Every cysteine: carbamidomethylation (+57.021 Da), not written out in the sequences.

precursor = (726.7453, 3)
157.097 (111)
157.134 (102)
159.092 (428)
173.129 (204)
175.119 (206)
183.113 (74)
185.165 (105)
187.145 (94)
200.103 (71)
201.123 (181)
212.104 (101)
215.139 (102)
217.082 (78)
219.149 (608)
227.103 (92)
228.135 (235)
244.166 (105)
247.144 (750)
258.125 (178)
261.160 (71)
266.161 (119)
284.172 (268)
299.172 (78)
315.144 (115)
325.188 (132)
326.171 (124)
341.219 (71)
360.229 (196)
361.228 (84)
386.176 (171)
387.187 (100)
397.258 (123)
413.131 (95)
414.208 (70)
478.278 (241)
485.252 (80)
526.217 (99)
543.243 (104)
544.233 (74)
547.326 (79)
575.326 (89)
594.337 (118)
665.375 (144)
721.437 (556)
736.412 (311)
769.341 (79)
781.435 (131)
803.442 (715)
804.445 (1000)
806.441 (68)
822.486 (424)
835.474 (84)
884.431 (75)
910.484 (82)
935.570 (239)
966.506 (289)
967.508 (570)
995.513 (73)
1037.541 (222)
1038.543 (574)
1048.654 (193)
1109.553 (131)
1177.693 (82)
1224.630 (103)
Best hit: VFIVQADDLELLTPNIIHK
Probability correct: 99%
Other contenders: nothing close
Mods: none; Chemical formula: C101H164N24O29; Monoisotopic mass: 2177.2096 Da; Matched intensity: 30%; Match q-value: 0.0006; Source protein: Peptidase C14 caspase domain-containing protein (DPMN_178169, A0A9D4IIF4); Position in protein: 161-179; Neutral mass: 2177.214 Da; Order taken from the database: V1-F2, V4-L9, P14-I16, H18-K19
What each peak is: a2 = 219.149; b2 = 247.144; y2-H2O = 266.161; y2 = 284.172; int(VQA) = 299.172; int(PNI) = 325.188; int(IVQ) = 341.219; b3 = 360.229; y3 = 397.258; y6 = 721.437; y7 = 822.486; y8 = 935.570; y9 = 1048.654; y10 = 1177.693
Likely also present: VGAWAYPIDVFGR (2+), giving b2 = 157.097; y1 = 175.119; b3 = 228.135; y4 = 478.278; b5 = 485.252; y7 = 803.442; y8 = 966.506; y9 = 1037.541

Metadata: Material from Dreissena polymorpha was analysed. Enzyme: trypsin. Instrument = Q Exactive.